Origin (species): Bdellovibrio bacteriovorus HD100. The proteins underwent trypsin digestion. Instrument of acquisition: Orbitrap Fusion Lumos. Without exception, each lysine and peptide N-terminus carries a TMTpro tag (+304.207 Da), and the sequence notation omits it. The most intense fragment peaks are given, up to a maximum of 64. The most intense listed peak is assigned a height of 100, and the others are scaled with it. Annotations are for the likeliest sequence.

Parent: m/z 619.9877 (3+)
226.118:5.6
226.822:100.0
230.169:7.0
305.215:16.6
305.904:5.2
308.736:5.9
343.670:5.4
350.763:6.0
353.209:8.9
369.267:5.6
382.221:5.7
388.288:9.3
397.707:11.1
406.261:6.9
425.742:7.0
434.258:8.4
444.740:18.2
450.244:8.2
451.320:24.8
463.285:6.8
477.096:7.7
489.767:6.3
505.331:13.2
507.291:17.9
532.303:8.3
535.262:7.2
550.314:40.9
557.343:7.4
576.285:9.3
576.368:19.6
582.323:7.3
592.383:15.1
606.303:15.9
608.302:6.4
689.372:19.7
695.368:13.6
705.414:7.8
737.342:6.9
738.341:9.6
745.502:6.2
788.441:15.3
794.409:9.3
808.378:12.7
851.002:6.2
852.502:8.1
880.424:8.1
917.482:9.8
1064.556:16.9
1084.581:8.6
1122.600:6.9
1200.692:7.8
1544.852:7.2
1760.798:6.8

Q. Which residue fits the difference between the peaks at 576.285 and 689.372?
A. They sit 113.087 apart, and that matches leucine or isoleucine (L/I) (residue mass 113.084).

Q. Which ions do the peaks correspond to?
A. 576.285 = y4 | 689.372 = y5 | 788.441 = y6 | 917.482 = y7 | 1064.556 = y8 | 606.303 = y9++ | 406.261 = b1 | 463.285 = b2 | 550.314 = b3 | 794.409 = b5 | 450.244 = y7-H2O++ | 532.303 = b3-H2O | 305.215 = whole tag

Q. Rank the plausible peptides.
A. TGSPM[Oxidation]FEVLTHYR
Certainty: high

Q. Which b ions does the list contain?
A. b1, b2, b3 and b5.